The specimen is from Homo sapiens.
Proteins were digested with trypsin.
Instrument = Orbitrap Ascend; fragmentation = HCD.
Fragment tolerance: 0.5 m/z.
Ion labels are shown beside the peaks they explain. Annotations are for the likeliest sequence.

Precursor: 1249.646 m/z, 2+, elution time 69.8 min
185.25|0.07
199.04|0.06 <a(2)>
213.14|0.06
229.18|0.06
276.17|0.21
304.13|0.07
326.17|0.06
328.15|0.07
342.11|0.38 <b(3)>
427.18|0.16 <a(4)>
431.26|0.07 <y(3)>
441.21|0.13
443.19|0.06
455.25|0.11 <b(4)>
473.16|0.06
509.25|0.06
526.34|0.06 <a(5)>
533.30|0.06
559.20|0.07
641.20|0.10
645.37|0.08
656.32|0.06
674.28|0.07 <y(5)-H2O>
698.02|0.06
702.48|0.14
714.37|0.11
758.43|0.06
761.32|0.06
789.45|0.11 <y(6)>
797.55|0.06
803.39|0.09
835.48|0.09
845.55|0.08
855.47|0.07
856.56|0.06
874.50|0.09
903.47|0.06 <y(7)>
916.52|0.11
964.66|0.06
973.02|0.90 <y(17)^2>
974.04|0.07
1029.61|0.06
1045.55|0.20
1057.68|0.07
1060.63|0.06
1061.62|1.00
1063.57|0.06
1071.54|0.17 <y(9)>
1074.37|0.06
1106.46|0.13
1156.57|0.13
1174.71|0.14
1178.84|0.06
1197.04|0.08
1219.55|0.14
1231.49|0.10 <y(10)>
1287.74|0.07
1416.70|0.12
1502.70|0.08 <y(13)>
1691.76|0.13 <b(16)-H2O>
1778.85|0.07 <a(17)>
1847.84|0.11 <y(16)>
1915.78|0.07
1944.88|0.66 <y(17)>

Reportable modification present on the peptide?
Yes, it has carbamidomethylation on C13, carbamidomethylation on C19 and a heavy SILAC label on K22.

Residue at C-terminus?
Lysine, written K.

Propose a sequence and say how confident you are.
ILDIVPPTFSALC[+57.0215]PANPTC[+57.0215]IYK[+8.0142]
Confidence: 0.98

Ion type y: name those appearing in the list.
y3, y6, y7, y9, y10, y13, y16 and y17.